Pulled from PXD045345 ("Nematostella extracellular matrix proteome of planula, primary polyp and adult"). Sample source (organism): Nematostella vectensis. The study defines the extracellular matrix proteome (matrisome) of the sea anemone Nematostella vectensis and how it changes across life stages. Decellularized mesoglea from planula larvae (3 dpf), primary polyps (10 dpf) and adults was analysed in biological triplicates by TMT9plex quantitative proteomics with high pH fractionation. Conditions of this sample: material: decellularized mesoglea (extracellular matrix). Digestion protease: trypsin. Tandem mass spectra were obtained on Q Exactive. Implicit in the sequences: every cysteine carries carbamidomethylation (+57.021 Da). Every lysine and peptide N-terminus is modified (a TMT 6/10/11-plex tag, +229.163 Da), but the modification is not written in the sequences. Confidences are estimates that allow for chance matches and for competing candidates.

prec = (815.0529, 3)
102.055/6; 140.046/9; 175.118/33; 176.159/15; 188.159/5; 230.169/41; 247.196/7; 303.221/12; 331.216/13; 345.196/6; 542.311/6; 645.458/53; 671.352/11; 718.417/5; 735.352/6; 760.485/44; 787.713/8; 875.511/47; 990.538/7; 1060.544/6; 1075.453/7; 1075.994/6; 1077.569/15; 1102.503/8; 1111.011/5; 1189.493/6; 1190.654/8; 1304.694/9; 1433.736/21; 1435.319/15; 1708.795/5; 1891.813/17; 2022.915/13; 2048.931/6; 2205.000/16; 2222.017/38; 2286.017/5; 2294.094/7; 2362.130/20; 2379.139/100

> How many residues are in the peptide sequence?
Peptide length = 16 residues.

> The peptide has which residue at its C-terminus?
That is arginine (R).

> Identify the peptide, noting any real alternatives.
{"TM(ox)QECDENLSDDDLKR": 0.99}

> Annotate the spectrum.
imm(E) 102.055; y1 175.118; cleaved tag 230.169; a1 303.221; b1 331.216; b3-CH4SO 542.311; y3 645.458; b4-CH4SO 671.352; b4 735.352; y4 760.485; y5 875.511; y6 990.538; y7-NH3 1060.544; b7-CH4SO 1075.453; y7 1077.569; b8-CH4SO 1189.493; y8 1190.654; y9 1304.694; y10 1433.736; y12 1708.795; y15-CH4SO 2048.931

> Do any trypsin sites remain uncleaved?
It contains 1, located after K15.

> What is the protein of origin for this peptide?
EF-hand domain-containing protein (NEMVEDRAFT_v1g236522, A7RPP0), residues 107 to 122.